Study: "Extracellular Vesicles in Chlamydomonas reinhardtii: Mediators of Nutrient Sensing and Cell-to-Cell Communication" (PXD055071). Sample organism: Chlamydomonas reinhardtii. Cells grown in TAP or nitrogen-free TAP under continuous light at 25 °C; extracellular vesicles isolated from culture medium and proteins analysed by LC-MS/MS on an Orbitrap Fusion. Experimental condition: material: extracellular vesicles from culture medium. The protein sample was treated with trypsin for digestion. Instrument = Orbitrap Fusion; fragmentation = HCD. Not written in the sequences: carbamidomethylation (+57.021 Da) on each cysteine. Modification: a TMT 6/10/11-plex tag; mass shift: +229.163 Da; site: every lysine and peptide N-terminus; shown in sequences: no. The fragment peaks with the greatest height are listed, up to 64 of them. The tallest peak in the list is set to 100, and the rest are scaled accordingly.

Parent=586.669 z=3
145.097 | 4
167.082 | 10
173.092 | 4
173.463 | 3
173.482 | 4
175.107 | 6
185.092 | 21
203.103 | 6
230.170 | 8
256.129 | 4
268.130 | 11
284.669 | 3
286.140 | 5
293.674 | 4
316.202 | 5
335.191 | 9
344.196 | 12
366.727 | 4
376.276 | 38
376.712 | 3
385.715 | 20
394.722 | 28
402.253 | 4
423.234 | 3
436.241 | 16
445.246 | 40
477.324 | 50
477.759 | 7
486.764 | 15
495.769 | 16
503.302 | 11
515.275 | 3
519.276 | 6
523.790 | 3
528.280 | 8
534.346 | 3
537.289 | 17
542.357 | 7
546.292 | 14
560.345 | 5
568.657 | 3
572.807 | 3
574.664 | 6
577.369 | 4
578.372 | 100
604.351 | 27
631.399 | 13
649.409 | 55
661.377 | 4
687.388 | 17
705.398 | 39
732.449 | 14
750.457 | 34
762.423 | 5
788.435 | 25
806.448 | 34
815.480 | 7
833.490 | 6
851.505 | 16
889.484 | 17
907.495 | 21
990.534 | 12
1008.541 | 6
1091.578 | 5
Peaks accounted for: 376.276 (y(1)); 477.324 (y(2)); 578.372 (y(3)); 649.409 (y(4)); 750.457 (y(5)); 851.505 (y(6)); 402.253 (b(2)); 503.302 (b(3)); 604.351 (b(4)); 705.398 (b(5)); 806.448 (b(6)); 907.495 (b(7)); 1008.541 (b(8)); 631.399 (y(4)-H2O); 316.202 (y(4)-H2O++); 732.449 (y(5)-H2O); 366.727 (y(5)-H2O++); 833.490 (y(6)-H2O); 687.388 (b(5)-H2O); 788.435 (b(6)-H2O); 889.484 (b(7)-H2O); 990.534 (b(8)-H2O); 1091.578 (b(9)-H2O); 145.097 (int TA-CO); 173.092 (int TA); 175.107 (int TT-CO); 185.092 (int TT-H2O); 203.103 (int TT); 230.170 (cleaved tag)
Best hit: ATTTTTTTTATTK
Match probability: 99%
Protein match: Uncharacterized protein (CHLRE_07g349200v5, A0A2K3DL49) | Location: 139-151 | Protein's organism: Chlamydomonas reinhardtii | Observed mass: 1756.985 Da | Stretches of unproven order: A1-T2